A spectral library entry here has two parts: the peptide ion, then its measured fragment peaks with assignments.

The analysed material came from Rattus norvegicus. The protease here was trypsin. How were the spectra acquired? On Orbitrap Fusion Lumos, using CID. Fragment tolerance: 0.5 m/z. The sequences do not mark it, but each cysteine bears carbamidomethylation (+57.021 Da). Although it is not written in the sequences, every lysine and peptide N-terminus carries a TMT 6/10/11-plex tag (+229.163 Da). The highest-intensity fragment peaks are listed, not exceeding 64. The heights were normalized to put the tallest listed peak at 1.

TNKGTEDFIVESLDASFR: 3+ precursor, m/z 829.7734
480.22 / 0.37 = y4
545.28 / 0.12 = b6^2+
595.31 / 0.14 = y5
602.91 / 1.00 = b7^2+
668.49 / 0.19
675.58 / 0.10
676.39 / 0.35 = b8^2+
708.48 / 0.12 = y6
710.16 / 0.11
718.77 / 0.24
732.98 / 0.68 = b9^2+
737.33 / 0.15
743.23 / 0.16
751.60 / 0.11
780.60 / 0.16
782.27 / 0.43 = b10^2+
783.15 / 0.13
785.49 / 0.11 = b3-NH3
791.95 / 0.64
795.41 / 0.28 = y7
801.14 / 0.24
802.72 / 0.11
808.18 / 0.21
809.24 / 0.11
811.19 / 0.15
812.07 / 0.17
813.60 / 0.32
814.58 / 0.24
815.66 / 0.18
817.19 / 0.11
817.96 / 0.27
821.06 / 0.23
847.20 / 0.32 = b11^2+
855.01 / 0.11
872.56 / 0.10
879.47 / 0.13
881.52 / 0.16 = b12-H2O^2+
886.29 / 0.11
890.59 / 0.16 = b12^2+
899.07 / 0.11
907.57 / 0.10
922.92 / 0.21
924.43 / 0.21 = y8
926.31 / 0.11
945.08 / 0.12
948.33 / 0.19
954.73 / 0.10
981.46 / 0.13
995.60 / 0.14
999.77 / 0.11
1002.15 / 0.49
1004.59 / 0.45 = b14^2+
1005.46 / 0.30
1015.48 / 0.14
1023.55 / 0.27 = y9
1051.69 / 0.11
1074.47 / 0.11
1099.81 / 0.13
1129.81 / 0.10
1136.71 / 0.16 = y10
1156.65 / 0.12
1165.50 / 0.27
1166.42 / 0.28
1283.69 / 0.37 = y11
Reliability: 0.99

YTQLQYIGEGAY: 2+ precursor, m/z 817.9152
376.23 / 0.09
496.16 / 0.18 = y5
570.26 / 0.33
609.18 / 0.12 = y6
657.50 / 0.10
663.30 / 0.12
670.15 / 0.06
691.88 / 0.63
699.88 / 0.08
702.64 / 0.06
705.09 / 0.09
712.25 / 0.07
723.00 / 0.07
726.73 / 0.06
727.38 / 1.00
728.08 / 0.06
735.47 / 0.13 = b4
739.51 / 0.12
744.11 / 0.10
748.98 / 0.06
751.16 / 0.10
760.95 / 0.06
764.23 / 0.12
765.75 / 0.08
768.85 / 0.07
772.34 / 0.10 = y7
773.66 / 0.13
781.95 / 0.10
785.38 / 0.13
787.28 / 0.11
788.54 / 0.08
789.92 / 0.10
790.77 / 0.12
793.41 / 0.06
798.80 / 0.14
799.87 / 0.34
801.67 / 0.12
802.69 / 0.21
804.98 / 0.06
808.85 / 0.22 = precursor-H2O^2+
809.94 / 0.13
831.97 / 0.07
863.51 / 0.18 = b5
895.97 / 0.08
900.39 / 0.08 = y8
903.73 / 0.07
907.40 / 0.06
915.83 / 0.13
921.46 / 0.07
929.04 / 0.06
930.16 / 0.11
951.43 / 0.06
964.77 / 0.07
980.80 / 0.06
985.97 / 0.10
1015.34 / 0.06
1026.53 / 0.17 = b6
1038.41 / 0.16
1078.96 / 0.08
1115.53 / 0.09
1139.61 / 0.69 = b7
1140.80 / 0.06 = b7 iso1
1196.65 / 0.08 = b8
1325.89 / 0.07
Reliability: 0.99

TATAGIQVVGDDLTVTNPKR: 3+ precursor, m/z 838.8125
372.69 / 0.13
486.40 / 0.14
503.26 / 0.12 = b3
570.50 / 0.10
574.34 / 0.14 = b4
579.42 / 1.00 = y8^2+
629.47 / 0.16 = y3
631.39 / 0.37 = b5
637.00 / 0.64 = y9^2+
723.01 / 0.17 = y11^2+
726.32 / 0.12
743.48 / 0.14 = y4
744.45 / 0.28 = b6
763.66 / 0.10 = y12-H2O^2+
772.50 / 0.18 = y12^2+
788.33 / 0.17
790.39 / 0.10
795.27 / 0.12
803.90 / 0.22
806.18 / 0.11
807.07 / 0.39
810.60 / 0.10
811.95 / 0.54
815.62 / 0.09
816.55 / 0.14
817.63 / 0.67
818.49 / 0.16
820.34 / 0.11
822.13 / 0.22 = y13^2+
822.93 / 0.30
824.27 / 0.64
825.77 / 0.10
826.84 / 0.30
828.02 / 0.23
829.63 / 0.20
832.84 / 0.12 = precursor-H2O^3+
844.41 / 0.10
872.57 / 0.34 = b7
877.39 / 0.22
886.18 / 0.18 = y14^2+
890.66 / 0.09
942.70 / 0.10 = y15^2+
943.68 / 0.15 = y6
970.96 / 0.31 = y16^2+
971.59 / 0.47 = b8
999.66 / 0.11
1006.62 / 0.25 = y17^2+
1044.72 / 0.22 = y7
1057.20 / 0.31 = y18^2+
1070.71 / 0.26 = b9
1092.74 / 0.28 = y19^2+
1142.99 / 0.19
1157.62 / 0.15
1161.45 / 0.12
1170.09 / 0.13
1170.86 / 0.23 = b19^2+
1178.93 / 0.95
1179.73 / 0.51
1180.34 / 0.22
1192.38 / 0.09
1242.79 / 0.22 = b11
1272.78 / 0.11 = y9
1357.79 / 0.41 = b12
1444.88 / 0.19 = y11
Reliability: 0.99